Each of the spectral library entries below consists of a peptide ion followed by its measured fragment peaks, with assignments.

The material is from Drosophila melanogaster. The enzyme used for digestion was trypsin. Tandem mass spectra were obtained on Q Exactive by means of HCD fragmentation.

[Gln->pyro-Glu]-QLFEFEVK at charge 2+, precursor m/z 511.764
- 101.060  3
- 102.055  5 = E immonium
- 103.054  2
- 111.044  3
- 120.081  100 = F immonium
- 129.055  5
- 129.102  9 = y1-H2O
- 130.086  7 = y1-NH3
- 136.076  2
- 141.066  1
- 143.081  1
- 147.065  7
- 147.113  17 = y1
- 186.091  1
- 197.128  15 = a2
- 201.124  1
- 225.123  3 = b2
- 228.170  2 = y2-H2O
- 231.112  3
- 243.109  1
- 246.181  20 = y2
- 249.123  12 = internal FE-CO
- 251.102  3
- 253.118  2
- 259.108  4 = internal FE-H2O
- 277.118  31 = internal FE
- 344.196  2 = a3
- 357.212  9 = y3-H2O
- 372.191  5 = b3
- 375.223  5 = y3
- 376.186  2 = internal FEV
- 388.150  4 = internal EFE-H2O
- 399.706  1 = y6(2+)
- 406.160  6 = internal EFE
- 424.186  2 = internal FEF
- 501.234  1 = b4
- 522.292  21 = y4
- 553.230  2 = internal FEFE
- 633.323  8 = y5-H2O
- 651.334  14 = y5
- 762.378  1
- 798.403  5 = y6
Match probability: 99%